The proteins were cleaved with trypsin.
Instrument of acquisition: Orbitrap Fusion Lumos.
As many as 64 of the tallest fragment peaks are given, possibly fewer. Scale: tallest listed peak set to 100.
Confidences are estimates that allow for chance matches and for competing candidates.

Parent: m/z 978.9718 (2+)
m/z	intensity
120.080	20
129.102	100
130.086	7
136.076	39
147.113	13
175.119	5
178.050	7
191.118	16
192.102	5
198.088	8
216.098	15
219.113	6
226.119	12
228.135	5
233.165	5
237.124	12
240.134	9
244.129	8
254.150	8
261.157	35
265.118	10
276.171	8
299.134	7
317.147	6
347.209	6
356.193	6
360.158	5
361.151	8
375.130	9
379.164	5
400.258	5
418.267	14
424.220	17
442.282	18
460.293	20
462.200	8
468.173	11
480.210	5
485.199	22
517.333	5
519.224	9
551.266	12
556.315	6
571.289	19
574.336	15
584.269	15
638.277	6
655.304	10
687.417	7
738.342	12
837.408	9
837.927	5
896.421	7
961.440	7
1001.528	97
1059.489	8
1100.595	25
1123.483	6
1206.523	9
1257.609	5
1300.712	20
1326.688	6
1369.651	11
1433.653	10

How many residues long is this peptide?
The peptide is 15 residues long.

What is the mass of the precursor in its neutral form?
With 1.00728 as the proton mass, (m/z − 1.00728) × 2 = 1955.929 Da.

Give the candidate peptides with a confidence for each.
#1 AFKLNLM[Oxidation]YM[Oxidation]NQFYNK (confidence 0.99)

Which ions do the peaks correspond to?
y1 147.113 | y2 261.157 | y3 424.220 | y4 571.289 | y8 1123.483 | b2 219.113 | b3 347.209 | b4 460.293 | b5 574.336 | b6 687.417 | y1-H2O 129.102 | y1-NH3 130.086 | y2-NH3 244.129 | y8-CH4SO 1059.489 | y9-CH4SO 1206.523 | y11-CH4SO 1433.653 | b4-H2O 442.282 | a2 191.118 | F immonium 120.080 | Y immonium 136.076